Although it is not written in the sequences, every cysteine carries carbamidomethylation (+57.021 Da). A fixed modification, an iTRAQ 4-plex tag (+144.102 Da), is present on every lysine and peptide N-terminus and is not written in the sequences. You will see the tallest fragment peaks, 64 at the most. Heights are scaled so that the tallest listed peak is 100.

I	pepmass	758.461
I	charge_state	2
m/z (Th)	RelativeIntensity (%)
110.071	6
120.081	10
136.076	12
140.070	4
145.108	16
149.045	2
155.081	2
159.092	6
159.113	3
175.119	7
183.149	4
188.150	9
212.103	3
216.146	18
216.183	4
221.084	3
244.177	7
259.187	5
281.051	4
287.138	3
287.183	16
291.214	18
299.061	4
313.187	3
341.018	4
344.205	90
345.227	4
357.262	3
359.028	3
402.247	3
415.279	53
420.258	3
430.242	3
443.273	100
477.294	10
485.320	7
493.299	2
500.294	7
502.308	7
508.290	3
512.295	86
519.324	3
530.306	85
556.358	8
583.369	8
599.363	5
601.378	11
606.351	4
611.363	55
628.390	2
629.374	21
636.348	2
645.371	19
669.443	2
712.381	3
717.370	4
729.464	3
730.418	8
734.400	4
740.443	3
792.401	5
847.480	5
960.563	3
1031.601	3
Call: VIQAIIQEWK, probability 0.90
Mods: only the fixed ones
Matched intensity: 12%
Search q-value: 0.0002
Species: Mus musculus
Explained peaks:
145.108 cleaved tag
159.092 W immonium
216.183 a_1
244.177 b_1
291.214 y_1
357.262 b_2
477.294 y_2
485.320 b_3
556.358 b_4
669.443 b_5
717.370 y_4-17
734.400 y_4
847.480 y_5
960.563 y_6
1031.601 y_7

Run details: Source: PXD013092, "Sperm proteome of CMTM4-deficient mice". Sample from Mus musculus. Conditions of this sample: material: sperm; itraq mix: Cmtm4 knockout and wild type. The digest was prepared with trypsin. The peptides were measured on Q Exactive.